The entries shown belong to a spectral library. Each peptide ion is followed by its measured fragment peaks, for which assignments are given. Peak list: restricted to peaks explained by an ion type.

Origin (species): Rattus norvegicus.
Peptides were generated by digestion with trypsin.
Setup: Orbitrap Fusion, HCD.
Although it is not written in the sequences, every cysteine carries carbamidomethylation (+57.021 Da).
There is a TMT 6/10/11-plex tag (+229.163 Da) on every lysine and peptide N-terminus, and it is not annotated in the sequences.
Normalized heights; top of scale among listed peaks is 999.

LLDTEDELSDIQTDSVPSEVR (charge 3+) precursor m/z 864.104
158.092[94] y1-NH3+
167.081[72] int. PS-H2O
175.119[303] y1+
183.113[40] int. LS-H2O
185.056[72] int. SD-H2O
185.092[96] int. PS
189.087[29] int. DT-CO
197.128[39] int. VP
199.071[45] int. DT-H2O
201.123[155] int. LS
203.066[42] int. SD
217.082[127] int. DT
227.066[51] int. ED-H2O
230.170[297] whole tag
242.150[53] int. IQ
245.077[180] int. ED
257.161[98] y2-NH3+
274.187[439] y2+
286.103[79] int. TDS-H2O
296.124[153] int. PSE-H2O
298.140[58] int. LSD-H2O
304.114[40] int. TDS
314.135[237] int. PSE
315.260[128] a1+
316.150[59] int. LSD
328.114[33] int. DTE-H2O
343.255[322] b1+
346.125[40] int. DTE
403.231[37] y3+
413.204[137] int. VPSE
456.339[258] b2+
490.263[47] y4+
569.305[65] y5-H2O+
570.289[255] y5-NH3+
571.366[678] b3+
587.315[829] y5+
644.419[28] a4+
654.403[85] b4-H2O+
672.414[267] b4+
686.384[99] y6+
755.404[34] y7-H2O+
773.415[444] y7+
773.462[63] a5+
783.447[34] b5-H2O+
801.456[343] b5+
888.442[170] y8+
898.471[62] b6-H2O+
916.483[999] b6+
989.490[291] y9+
1017.531[179] a7+
1027.516[47] b7-H2O+
1045.525[832] b7+
1099.537[75] y10-H2O+
1100.527[76] y10-NH3+
1117.548[153] y10+
1130.613[38] a8+
1158.609[99] b8+
1230.634[30] y11+
1245.641[38] b9+
1342.658[52] b10-H2O+
1360.668[297] b10+
1432.690[27] y13+
Posterior probability: 0.99

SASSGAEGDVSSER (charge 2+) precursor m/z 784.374
175.119[805] y1+
230.170[763] whole tag
289.208[222] a1+
317.202[205] b1+
388.239[227] b2+
577.294[999] y5+
619.326[230] b5+
690.363[412] b6+
819.408[185] b7+
991.453[945] b9+
1180.503[193] y12+
1251.547[245] y13+
Posterior probability: 0.99